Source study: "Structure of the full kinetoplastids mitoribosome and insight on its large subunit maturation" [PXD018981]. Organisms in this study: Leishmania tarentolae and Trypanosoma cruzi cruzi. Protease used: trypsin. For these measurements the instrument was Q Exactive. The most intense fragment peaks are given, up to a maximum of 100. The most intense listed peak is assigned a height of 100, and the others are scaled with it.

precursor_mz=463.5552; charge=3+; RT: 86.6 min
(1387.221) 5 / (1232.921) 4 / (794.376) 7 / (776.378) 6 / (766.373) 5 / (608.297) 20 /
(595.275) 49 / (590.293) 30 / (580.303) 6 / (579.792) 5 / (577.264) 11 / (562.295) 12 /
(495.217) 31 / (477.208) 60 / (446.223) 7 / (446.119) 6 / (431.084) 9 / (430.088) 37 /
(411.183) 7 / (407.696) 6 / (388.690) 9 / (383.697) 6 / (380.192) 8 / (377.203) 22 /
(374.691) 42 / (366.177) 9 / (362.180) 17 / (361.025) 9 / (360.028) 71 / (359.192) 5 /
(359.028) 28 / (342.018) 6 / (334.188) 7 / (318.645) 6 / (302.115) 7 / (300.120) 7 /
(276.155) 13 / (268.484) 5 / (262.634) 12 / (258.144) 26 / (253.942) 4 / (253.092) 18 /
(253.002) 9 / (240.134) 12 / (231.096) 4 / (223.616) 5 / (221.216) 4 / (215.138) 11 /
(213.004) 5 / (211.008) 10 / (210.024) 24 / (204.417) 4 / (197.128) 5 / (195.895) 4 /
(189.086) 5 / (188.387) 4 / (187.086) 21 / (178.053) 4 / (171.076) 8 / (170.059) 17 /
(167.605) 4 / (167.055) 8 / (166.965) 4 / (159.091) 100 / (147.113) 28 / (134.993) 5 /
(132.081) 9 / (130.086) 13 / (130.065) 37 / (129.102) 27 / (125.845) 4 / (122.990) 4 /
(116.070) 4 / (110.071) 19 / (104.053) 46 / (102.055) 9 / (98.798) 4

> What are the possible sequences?
EIHDLWMSTEK (99%)

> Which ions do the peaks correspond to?
147.113 [y1], 276.155 [y2], 377.203 [y3], 595.275 [y5], 380.192 [b3], 495.217 [b4], 608.297 [b5], 794.376 [b6], 129.102 [y1-H2O], 130.086 [y1-NH3], 258.144 [y2-H2O], 359.192 [y3-H2O], 446.223 [y4-H2O], 223.616 [y4-H2O++], 577.264 [y5-H2O], 362.180 [b3-H2O], 477.208 [b4-H2O], 590.293 [b5-H2O], 776.378 [b6-H2O], 388.690 [b6-H2O++], 102.055 [a1], 215.138 [a2], 580.303 [a5], 171.076 [int. ST-H2O], 189.086 [int. ST], 231.096 [int. TE], 253.092 [int. HD], 366.177 [int. IHD], 104.053 [imm M], 110.071 [imm H], 159.091 [imm W]

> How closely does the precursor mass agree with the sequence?
Theoretical m/z = 463.5553, thus error = -0.3 ppm.

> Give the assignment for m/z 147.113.
At m/z 147.113: y1, corresponding to the last residue (K), charge 1+.

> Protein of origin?
Uncharacterized protein (ECC02_009156, A0A7J6XUY3, Trypanosoma cruzi), residues 63 to 73.